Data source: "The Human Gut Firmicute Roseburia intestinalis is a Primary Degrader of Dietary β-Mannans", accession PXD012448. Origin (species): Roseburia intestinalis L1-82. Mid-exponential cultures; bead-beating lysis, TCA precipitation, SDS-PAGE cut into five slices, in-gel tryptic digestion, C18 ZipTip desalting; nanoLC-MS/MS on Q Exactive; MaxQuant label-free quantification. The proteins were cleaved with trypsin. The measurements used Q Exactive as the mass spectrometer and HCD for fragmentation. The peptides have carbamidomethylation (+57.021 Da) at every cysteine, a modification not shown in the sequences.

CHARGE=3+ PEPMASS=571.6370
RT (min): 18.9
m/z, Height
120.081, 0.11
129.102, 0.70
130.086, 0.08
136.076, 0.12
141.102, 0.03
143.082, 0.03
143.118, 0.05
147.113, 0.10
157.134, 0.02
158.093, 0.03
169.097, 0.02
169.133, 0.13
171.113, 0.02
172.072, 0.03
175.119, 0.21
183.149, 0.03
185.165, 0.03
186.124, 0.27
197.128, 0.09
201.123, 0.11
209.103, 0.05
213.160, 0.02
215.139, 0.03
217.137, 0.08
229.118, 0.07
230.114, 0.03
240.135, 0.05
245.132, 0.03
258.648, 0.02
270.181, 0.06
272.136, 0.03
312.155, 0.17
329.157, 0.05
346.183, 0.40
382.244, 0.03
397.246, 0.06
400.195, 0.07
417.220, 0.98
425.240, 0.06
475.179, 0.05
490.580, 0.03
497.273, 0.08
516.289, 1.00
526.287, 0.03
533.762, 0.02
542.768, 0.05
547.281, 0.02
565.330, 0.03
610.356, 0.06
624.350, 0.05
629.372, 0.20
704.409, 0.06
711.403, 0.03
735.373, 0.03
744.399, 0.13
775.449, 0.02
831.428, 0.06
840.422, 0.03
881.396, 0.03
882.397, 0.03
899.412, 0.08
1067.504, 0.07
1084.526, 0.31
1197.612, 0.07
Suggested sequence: GKPVDITGNSDIVAGNR
Match probability: 0.99
Elemental formula: C71H121N23O26
Calculated monoisotopic mass: 1711.8853 Da
Precursor mass error: +2.3 ppm
Bonds covered: 12 of 16
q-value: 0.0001
Precursor neutral mass: 1711.889 Da
Labelled peaks:
143.118 internal-VA-CO
158.093 y1-NH3
169.097 b2-NH3
169.133 internal-PV-CO
171.113 internal-VA
172.072 internal-GN
175.119 y1
185.165 internal-IV-CO
186.124 b2
197.128 internal-PV
201.123 internal-DI-CO
213.160 internal-IV
215.139 internal-IT
229.118 internal-DI
240.135 b5-H2O²⁺
258.648 y5²⁺
272.136 y2-NH3
312.155 internal-PVD
329.157 y3-NH3
346.183 y3
382.244 b4
400.195 y4-NH3
417.220 y4
425.240 internal-PVDI
497.273 b5
516.289 y5
526.287 internal-PVDIT
533.762 b11-H2O²⁺
542.768 b11²⁺
610.356 b6
629.372 y6
711.403 b7
744.399 y7
831.428 y8
1067.504 b11-NH3
1084.526 b11
1197.612 b12